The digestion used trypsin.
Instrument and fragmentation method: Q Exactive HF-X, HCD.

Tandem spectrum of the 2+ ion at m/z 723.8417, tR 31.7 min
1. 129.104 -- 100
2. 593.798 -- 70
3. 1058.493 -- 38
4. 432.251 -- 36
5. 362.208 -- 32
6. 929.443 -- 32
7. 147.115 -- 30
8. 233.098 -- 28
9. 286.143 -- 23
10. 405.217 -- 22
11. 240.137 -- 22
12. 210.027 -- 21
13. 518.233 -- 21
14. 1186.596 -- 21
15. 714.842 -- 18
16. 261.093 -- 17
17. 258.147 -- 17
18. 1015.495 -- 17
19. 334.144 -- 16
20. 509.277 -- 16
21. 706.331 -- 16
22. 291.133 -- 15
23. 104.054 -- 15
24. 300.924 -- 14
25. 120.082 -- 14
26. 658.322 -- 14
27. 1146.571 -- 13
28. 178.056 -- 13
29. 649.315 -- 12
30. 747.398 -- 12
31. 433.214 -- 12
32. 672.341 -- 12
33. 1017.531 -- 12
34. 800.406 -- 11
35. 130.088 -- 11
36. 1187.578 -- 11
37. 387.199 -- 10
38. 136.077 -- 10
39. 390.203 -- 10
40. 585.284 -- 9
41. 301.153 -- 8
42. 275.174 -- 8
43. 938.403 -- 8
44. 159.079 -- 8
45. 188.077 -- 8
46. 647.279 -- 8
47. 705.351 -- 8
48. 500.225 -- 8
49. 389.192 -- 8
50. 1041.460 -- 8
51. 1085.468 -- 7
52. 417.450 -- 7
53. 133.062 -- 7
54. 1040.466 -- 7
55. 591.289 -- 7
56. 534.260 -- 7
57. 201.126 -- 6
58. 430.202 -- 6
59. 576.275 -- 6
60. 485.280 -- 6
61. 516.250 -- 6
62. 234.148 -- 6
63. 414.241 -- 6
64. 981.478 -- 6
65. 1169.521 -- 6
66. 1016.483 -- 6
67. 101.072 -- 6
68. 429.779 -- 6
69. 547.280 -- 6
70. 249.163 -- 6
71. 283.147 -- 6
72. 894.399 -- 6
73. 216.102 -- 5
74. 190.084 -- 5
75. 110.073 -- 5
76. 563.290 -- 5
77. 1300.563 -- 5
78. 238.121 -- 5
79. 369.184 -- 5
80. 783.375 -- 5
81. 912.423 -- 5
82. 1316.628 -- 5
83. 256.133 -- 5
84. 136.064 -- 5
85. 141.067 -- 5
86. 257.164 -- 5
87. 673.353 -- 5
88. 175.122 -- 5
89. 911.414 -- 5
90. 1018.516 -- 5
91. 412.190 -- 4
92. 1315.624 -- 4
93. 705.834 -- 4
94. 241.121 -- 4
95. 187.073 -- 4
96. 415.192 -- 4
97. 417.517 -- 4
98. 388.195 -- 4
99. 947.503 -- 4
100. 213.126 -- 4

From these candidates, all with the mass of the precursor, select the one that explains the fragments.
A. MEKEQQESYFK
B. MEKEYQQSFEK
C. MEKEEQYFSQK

Candidate C: MEKEEQYFSQK.

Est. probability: 99%
Matched peaks: y1 at 147.115; y2 at 275.174; y3 at 362.208; y4 at 509.277; y5 at 672.341; y6 at 800.406; y7 at 929.443; y8 at 1058.493; y9 at 1186.596; y9++ at 593.798; y10 at 1315.624; y10++ at 658.322; b2 at 261.093; b3 at 389.192; b4 at 518.233; b5 at 647.279; b7 at 938.403; b8 at 1085.468; b10 at 1300.563; y1-H2O at 129.104; y1-NH3 at 130.088; y2-H2O at 257.164; y2-NH3 at 258.147; y6-NH3 at 783.375; y7-NH3 at 912.423; y8-H2O at 1040.466; y8-NH3 at 1041.460; y9-NH3++ at 585.284; y10-H2O++ at 649.315; b4-H2O at 500.225; a2 at 233.098; p-H2O++ at 714.842; internal SQ at 216.102; Q immonium at 101.072; M immonium at 104.054; F immonium at 120.082; Y immonium at 136.077; y10 13C at 1316.628